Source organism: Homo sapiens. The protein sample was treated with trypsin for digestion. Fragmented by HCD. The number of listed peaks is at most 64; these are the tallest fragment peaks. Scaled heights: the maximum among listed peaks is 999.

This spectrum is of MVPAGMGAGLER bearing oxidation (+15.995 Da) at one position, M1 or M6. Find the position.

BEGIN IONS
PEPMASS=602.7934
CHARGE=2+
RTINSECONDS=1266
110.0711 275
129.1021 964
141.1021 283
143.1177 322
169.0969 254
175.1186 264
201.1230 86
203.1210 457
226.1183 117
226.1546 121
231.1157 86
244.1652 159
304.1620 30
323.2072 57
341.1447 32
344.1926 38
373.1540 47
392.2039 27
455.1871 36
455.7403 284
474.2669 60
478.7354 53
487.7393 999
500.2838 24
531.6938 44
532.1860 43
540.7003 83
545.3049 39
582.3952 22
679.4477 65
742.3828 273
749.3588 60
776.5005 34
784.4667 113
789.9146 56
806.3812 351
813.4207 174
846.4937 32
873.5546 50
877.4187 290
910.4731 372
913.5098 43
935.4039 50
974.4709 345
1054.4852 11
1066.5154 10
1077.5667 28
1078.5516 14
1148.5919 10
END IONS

Agreement with y10^2 at 487.7393, y8 at 806.3812 and y10 at 974.4709 is found for M6 but not for M1. The modified site is M6, giving MVPAGM(ox)GAGLER.

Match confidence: 99%
Ion assignments: 175.1186 is y1; 203.1210 is a2; 226.1183 is internal PAG; 231.1157 is b2; 304.1620 is y2; 373.1540 is internal PAGM(ox); 455.7403 is y10-CH4SO^2; 474.2669 is y4; 478.7354 is y10-H2O^2; 487.7393 is y10^2; 545.3049 is y5; 742.3828 is y8-CH4SO; 749.3588 is y7; 806.3812 is y8; 813.4207 is y9-CH4SO; 877.4187 is y9; 910.4731 is y10-CH4SO; 974.4709 is y10